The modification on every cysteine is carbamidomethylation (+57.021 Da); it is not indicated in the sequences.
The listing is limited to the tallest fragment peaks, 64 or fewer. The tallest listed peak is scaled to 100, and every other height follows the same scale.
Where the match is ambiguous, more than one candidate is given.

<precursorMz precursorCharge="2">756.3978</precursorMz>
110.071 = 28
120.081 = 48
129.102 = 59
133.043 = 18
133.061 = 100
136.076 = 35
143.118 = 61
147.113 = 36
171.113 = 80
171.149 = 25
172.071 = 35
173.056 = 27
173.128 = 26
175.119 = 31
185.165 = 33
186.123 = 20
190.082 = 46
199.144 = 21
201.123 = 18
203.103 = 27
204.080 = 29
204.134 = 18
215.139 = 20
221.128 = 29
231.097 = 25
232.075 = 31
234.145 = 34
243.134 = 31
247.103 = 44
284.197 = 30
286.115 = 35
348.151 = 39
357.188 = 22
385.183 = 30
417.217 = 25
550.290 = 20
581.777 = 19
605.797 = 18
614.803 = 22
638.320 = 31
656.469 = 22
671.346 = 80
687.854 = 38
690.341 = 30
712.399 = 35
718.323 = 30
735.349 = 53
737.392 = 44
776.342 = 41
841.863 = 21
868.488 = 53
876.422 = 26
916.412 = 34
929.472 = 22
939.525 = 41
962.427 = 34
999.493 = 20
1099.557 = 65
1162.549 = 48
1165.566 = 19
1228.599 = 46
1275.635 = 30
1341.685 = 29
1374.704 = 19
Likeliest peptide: AVLECAGVHDILSK
ID confidence: very strong
PTMs: only the fixed ones
Elemental formula: C65H110N18O21S
Calculated mass: 1510.7814 Da
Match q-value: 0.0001
Observed mass: 1510.781 Da
Fragment ions:
110.071 = 28 imm H
120.081 = 48 unknown
129.102 = 59 y1-H2O
133.043 = 18 imm C(cam)
133.061 = 100 unknown
136.076 = 35 unknown
143.118 = 61 a2
147.113 = 36 y1
171.113 = 80 b2
171.149 = 25 unknown
172.071 = 35 unknown
173.056 = 27 unknown
173.128 = 26 unknown
175.119 = 31 unknown
185.165 = 33 unknown
186.123 = 20 unknown
190.082 = 46 unknown
199.144 = 21 unknown
201.123 = 18 unknown
203.103 = 27 unknown
204.080 = 29 unknown
204.134 = 18 unknown
215.139 = 20 unknown
221.128 = 29 unknown
231.097 = 25 unknown
232.075 = 31 unknown
234.145 = 34 y2
243.134 = 31 unknown
247.103 = 44 unknown
284.197 = 30 b3
286.115 = 35 unknown
348.151 = 39 unknown
357.188 = 22 unknown
385.183 = 30 unknown
417.217 = 25 unknown
550.290 = 20 unknown
581.777 = 19 unknown
605.797 = 18 y11-H2O²⁺
614.803 = 22 y11²⁺
638.320 = 31 unknown
656.469 = 22 unknown
671.346 = 80 y12²⁺
687.854 = 38 unknown
690.341 = 30 unknown
712.399 = 35 y6
718.323 = 30 unknown
735.349 = 53 unknown
737.392 = 44 unknown
776.342 = 41 unknown
841.863 = 21 unknown
868.488 = 53 y8
876.422 = 26 unknown
916.412 = 34 unknown
929.472 = 22 unknown
939.525 = 41 y9
962.427 = 34 unknown
999.493 = 20 unknown
1099.557 = 65 y10
1162.549 = 48 unknown
1165.566 = 19 b11
1228.599 = 46 y11
1275.635 = 30 unknown
1341.685 = 29 y12
1374.704 = 19 unknown

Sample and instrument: Proteins were proteolysed with trypsin. Instrument = Orbitrap Exploris 480; fragmentation = HCD.